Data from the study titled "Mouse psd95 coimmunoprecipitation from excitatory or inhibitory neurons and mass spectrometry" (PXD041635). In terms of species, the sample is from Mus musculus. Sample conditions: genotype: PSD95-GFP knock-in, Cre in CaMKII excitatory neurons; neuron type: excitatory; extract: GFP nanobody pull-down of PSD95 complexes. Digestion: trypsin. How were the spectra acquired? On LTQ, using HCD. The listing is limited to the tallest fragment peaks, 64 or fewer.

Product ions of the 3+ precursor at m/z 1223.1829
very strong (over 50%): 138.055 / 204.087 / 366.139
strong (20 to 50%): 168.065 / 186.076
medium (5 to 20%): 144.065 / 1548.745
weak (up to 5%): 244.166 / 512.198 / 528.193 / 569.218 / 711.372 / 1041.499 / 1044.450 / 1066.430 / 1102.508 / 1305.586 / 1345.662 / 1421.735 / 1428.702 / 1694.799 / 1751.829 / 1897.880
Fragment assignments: none
Putative peptide: unassigned
Observed mass: 3666.527 Da